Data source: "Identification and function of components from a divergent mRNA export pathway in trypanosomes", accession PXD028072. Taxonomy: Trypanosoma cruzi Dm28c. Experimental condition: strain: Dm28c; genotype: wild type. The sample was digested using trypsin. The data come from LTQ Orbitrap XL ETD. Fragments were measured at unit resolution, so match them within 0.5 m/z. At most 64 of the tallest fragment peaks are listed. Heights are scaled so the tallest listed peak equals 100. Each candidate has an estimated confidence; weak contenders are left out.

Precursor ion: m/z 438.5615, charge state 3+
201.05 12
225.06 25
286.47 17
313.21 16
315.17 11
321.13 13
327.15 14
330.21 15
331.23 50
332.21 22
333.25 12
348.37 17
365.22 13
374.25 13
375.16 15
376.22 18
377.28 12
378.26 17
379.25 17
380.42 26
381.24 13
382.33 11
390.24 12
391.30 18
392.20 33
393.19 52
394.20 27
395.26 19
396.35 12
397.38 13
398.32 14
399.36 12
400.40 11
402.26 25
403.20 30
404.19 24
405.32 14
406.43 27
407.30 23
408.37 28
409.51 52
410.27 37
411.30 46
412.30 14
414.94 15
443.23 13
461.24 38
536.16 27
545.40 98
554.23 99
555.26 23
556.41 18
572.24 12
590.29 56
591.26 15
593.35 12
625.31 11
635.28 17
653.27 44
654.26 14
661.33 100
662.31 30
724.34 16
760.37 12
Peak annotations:
| m/z | ion |
|---|---|
| 332.21 | y3 +GKK |
| 461.24 | y4 +E |
| 590.29 | y5 +E |
| 661.33 | y6 +A |
| 331.23 | y6(2+) |
| 760.37 | y7 +V |
| 545.40 | y10(2+) +SEL |
| 409.51 | y11(3+) +H |
| 225.06 | b2 +SH |
| 554.23 | b5 +SEL |
| 653.27 | b6 +V |
| 327.15 | b6(2+) |
| 724.34 | b7 +A |
| 315.17 | y3-NH3 |
| 443.23 | y4-H2O |
| 572.24 | y5-H2O |
| 555.26 | b5 M+1 |
| 591.26 | y5 M+1 |
| 654.26 | b6 M+1 |
| 662.31 | y6 M+1 |
Interpretation: SHSELVAEEGKK, high, 99%
Calculated monoisotopic mass: 1312.6623 Da | Intensity explained: 47% | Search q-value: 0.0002 | Taxon: Trypanosoma cruzi | Order taken from the database: S3-L5, G10-K12